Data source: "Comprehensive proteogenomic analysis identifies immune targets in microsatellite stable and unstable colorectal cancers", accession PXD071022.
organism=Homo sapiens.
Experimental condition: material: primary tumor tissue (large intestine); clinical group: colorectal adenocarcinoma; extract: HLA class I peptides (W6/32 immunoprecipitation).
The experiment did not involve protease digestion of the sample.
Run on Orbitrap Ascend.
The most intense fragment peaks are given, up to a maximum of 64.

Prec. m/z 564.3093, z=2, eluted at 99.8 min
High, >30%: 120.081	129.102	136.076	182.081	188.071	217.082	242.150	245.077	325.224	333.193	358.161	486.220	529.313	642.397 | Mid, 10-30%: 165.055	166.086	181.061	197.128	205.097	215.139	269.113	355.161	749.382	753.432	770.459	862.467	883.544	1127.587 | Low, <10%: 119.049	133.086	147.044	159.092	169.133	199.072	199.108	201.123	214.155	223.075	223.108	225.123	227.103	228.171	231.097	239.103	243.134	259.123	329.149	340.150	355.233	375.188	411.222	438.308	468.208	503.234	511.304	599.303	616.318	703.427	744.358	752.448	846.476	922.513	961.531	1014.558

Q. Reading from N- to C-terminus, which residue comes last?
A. It is tryptophan (W).

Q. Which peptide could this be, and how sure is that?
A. DELQIPVKW
Estimated confidence: 99%

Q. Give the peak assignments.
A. 159.092: W immonium, 169.133: internal PV-CO, 197.128: internal PV, 205.097: y1, 214.155: internal LQ-CO, 215.139: internal EL-CO, 217.082: a2, 225.123: internal EL-H2O, 228.171: internal VK, 242.150: internal LQ, 243.134: internal EL, 245.077: b2, 325.224: internal PVK, 333.193: y2, 340.150: b3-H2O, 355.233: internal LQI, 358.161: b3, 438.308: internal IPVK, 468.208: b4-H2O, 486.220: b4, 511.304: y4-H2O, 529.313: y4, 599.303: b5, 642.397: y5, 753.432: y6-NH3, 770.459: y6, 883.544: y7

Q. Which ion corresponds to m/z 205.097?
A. m/z 205.097 = y1; the last residue (W), charge 1+.

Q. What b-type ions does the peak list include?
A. b2, b3, b4 and b5.